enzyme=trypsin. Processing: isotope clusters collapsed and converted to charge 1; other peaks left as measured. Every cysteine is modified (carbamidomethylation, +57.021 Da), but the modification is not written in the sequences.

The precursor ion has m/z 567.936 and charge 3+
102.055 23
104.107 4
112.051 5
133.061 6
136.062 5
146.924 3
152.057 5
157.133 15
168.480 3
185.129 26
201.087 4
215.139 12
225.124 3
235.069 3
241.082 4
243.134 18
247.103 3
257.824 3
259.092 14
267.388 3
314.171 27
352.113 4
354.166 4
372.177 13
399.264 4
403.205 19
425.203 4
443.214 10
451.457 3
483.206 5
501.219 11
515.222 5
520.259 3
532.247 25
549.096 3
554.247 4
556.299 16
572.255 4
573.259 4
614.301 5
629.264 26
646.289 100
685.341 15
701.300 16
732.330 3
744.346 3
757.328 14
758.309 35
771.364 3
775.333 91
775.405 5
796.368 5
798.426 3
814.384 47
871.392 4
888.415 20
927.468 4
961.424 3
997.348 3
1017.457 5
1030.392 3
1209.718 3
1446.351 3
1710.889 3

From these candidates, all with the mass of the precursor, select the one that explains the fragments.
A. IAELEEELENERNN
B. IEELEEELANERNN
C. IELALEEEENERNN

A.

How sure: 0.90
Could also be: IAEELEELENERNN 0.05
Peaks accounted for (top candidate): y5 (646.29); y6 (775.33); b7 (814.38); y6-NH3 (758.31); b3 (314.17); y5-NH3 (629.26); b2 (185.13); y4 (532.25); Imm-E (102.06); y7 (888.42); y3 (403.21); internal EL (243.13); b5 (556.30); b6 (685.34); a2 (157.13); internal EE (259.09); y6-H2O (757.33); internal ELE (372.18); internal EL-CO (215.14); internal ELEE (501.22); internal AELE (443.21); y1 (133.06); y8 (1017.46); b7-H2O (796.37); y4-NH3 (515.22); internal ELE-H2O (354.17); internal AE (201.09); internal EE-H2O (241.08); b8 (927.47); y7-NH3 (871.39); internal EL-H2O (225.12); y2 (247.10)